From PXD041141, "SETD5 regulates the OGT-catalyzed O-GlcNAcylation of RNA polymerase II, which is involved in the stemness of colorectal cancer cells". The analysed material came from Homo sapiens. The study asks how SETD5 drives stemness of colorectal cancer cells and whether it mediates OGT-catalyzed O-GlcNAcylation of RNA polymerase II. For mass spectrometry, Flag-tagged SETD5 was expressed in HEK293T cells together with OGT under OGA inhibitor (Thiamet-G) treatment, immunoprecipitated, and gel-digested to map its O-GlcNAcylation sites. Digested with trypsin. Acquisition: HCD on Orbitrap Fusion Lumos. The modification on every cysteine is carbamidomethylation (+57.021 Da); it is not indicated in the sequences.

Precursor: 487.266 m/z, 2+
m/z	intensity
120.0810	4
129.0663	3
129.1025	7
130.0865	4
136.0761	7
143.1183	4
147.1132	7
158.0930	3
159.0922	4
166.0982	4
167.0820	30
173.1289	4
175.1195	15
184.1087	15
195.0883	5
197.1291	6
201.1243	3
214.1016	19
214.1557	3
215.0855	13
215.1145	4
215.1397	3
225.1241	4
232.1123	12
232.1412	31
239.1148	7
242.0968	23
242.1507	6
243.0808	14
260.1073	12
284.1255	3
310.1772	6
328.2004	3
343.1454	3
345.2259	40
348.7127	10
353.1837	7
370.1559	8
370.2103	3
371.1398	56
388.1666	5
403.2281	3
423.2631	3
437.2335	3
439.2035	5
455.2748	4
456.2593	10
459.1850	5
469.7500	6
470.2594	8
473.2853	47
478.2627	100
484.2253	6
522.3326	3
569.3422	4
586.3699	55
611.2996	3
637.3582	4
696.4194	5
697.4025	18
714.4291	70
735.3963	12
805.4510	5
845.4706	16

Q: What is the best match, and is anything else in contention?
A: QMQLQLGR (firm, 99%)

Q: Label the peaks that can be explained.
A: y1+ = 175.1195; y2+ = 232.1412; y3+ = 345.2259; y4+ = 473.2853; y5+ = 586.3699; y6+ = 714.4291; y7+ = 845.4706; b2+ = 260.1073; b3+ = 388.1666; y1-NH3+ = 158.0930; y2-NH3+ = 215.1145; y3-NH3+ = 328.2004; y4-H2O+ = 455.2748; y4-NH3+ = 456.2593; y5-NH3+ = 569.3422; y6-NH3+ = 697.4025; b2-H2O+ = 242.0968; b2-NH3+ = 243.0808; b3-H2O+ = 370.1559; b3-NH3+ = 371.1398; b4-NH3+ = 484.2253; b5-H2O+ = 611.2996; a2+ = 232.1123; precursor-H2O++ = 478.2627; internal QL-CO = 214.1557; internal QL = 242.1507; internal QLQ = 370.2103

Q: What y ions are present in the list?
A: y1, y2, y3, y4, y5, y6 and y7.